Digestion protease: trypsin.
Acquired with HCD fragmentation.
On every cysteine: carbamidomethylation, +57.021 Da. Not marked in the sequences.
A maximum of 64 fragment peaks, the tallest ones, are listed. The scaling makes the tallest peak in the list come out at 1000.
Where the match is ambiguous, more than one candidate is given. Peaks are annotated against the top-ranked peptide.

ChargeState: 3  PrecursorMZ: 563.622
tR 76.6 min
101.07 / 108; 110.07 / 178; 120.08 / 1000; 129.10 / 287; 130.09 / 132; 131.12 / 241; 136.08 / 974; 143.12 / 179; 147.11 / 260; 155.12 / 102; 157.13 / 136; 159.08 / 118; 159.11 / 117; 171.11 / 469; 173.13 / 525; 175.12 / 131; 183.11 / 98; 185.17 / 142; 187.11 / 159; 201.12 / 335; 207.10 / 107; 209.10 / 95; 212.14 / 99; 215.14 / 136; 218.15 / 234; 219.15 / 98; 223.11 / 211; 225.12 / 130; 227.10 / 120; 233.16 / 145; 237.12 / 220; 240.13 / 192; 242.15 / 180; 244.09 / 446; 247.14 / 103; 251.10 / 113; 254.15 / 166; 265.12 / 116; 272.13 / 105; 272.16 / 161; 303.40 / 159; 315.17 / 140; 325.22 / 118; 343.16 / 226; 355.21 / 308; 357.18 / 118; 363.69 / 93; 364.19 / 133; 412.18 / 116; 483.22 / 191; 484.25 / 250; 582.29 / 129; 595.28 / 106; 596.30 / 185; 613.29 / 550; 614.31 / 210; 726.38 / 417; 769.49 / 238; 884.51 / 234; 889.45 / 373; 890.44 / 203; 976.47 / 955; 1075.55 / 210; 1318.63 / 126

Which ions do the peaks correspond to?
147.11: y1 +K; 218.15: y2 +A; 355.21: y3 +H; 484.25: y4 +E; 613.29: y5 +E; 726.38: y6 +I; 363.69: y6 2+; 889.45: y7 +Y; 976.47: y8 +S; 1075.55: y9 +V; 1318.63: y12 +GDA; 171.11: b2 +IG; 272.16: b3 +T; 614.31: b7; 129.10: y1-H2O; 130.09: y1-NH3; 201.12: y2-NH3; 595.28: y5-H2O; 254.15: b3-H2O; 596.30: b7-H2O; 143.12: a2; 159.08: int. GT; 159.11: int. VS-CO; 187.11: int. VS; 209.10: int. HA; 223.11: int. SY-CO; 244.09: int. GDA; 251.10: int. SY; 272.13: int. VGD; 315.17: int. GTVG; 343.16: int. VGDA; 364.19: int. SYI; 110.07: imm H; 136.08: imm Y

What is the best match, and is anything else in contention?
IGTVGDAVSYIEEHAK - 99%

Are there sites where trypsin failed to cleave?
No site was missed.

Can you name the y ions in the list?
y1, y2, y3, y4, y5, y6, y7, y8, y9 and y12.